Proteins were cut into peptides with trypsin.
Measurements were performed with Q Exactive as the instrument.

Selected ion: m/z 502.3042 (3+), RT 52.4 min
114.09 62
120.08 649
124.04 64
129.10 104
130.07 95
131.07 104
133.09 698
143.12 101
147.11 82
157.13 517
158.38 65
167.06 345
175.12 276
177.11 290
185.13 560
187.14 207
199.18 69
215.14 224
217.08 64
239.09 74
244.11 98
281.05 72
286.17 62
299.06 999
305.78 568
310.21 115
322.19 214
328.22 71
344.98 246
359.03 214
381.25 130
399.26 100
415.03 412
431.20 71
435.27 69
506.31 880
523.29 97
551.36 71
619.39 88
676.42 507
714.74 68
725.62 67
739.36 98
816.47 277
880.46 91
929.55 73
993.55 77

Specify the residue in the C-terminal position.
R = arginine.

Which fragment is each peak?
175.12 = y1 +R, 322.19 = y2 +F, 435.27 = y3 +L, 506.31 = y4 +A, 619.39 = y5 +L, 676.42 = y6 +G, 880.46 = y8 +GM(ox), 993.55 = y9 +L, 185.13 = b2 +IA, 399.26 = b4 +LT, 381.25 = b4-18, 157.13 = a2, 286.17 = internal-ALT, 310.21 = internal-LTL-18, 328.22 = internal-LTL, 120.08 = imm(F)

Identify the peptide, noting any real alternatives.
IALTLLGM(ox)GLALFR (99%)